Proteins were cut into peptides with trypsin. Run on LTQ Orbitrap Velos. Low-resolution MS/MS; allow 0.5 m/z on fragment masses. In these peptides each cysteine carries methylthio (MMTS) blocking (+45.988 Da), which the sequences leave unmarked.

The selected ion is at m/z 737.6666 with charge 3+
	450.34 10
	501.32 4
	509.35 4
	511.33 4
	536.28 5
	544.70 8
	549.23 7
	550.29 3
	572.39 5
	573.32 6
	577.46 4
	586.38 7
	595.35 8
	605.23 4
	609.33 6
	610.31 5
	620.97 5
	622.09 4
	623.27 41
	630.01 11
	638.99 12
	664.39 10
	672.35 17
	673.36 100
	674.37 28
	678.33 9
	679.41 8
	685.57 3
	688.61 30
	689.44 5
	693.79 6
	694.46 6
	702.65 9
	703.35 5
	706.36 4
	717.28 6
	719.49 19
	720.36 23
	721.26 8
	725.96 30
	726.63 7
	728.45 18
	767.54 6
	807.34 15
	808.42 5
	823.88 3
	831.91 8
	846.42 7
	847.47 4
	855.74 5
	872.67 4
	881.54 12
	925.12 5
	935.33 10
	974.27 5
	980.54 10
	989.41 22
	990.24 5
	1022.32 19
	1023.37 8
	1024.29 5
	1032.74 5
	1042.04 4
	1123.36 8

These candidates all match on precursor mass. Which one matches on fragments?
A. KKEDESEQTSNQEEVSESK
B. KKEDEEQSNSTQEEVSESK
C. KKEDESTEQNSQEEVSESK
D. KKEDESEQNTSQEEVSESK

The answer is D, KKEDESEQNTSQEEVSESK.

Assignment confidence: confident
Annotation: y4 at 450.34, y5 +V at 549.23, y6 +E at 678.33, y7 +E at 807.34, y8 +Q at 935.33, y9 +S at 1022.32, y10 +T at 1123.36, y18^2 at 1042.04, b4 at 501.32, b6 +ES at 717.28, b7 +E at 846.42, b8 +Q at 974.27, b9^2 +N at 544.70, b10^2 +T at 595.35, b11^2 +S at 638.99, b12^2 +Q at 702.65, b14^2 +EE at 831.91, b15^2 +V at 881.54, b17^2 +SE at 989.41, b17-18^2 at 980.54, b11-18^2 or b5 at 630.01, y5 iso1 at 550.29, y7 iso1 at 808.42, b7 iso1 at 847.47, y9 iso1 at 1023.37